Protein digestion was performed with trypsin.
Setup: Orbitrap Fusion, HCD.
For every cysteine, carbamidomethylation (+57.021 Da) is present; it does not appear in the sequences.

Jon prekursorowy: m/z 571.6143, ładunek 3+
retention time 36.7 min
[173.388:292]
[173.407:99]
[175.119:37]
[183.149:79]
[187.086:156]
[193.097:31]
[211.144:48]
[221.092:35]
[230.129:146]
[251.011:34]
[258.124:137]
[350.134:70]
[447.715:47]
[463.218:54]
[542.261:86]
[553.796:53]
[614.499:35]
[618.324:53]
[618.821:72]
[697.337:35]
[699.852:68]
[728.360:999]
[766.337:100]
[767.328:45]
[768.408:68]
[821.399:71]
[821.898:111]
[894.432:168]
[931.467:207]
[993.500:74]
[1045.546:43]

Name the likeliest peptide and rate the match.
AWGYELVKEEFADR - confident

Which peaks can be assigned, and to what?
175.119 -> y1; 766.337 -> y6; 894.432 -> y7; 447.715 -> y7++; 993.500 -> y8; 553.796 -> y9++; 699.852 -> y11++; 728.360 -> y12++; 821.399 -> y13++; 258.124 -> b2; 230.129 -> a2; 193.097 -> GY-CO internal; 221.092 -> GY internal; 350.134 -> GYE internal; 463.218 -> GYEL internal; 821.898 -> y13++ M+1

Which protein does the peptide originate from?
Isocitrate dehydrogenase [NADP] (icd2, A0A0D8FUQ2), residues 227 to 240.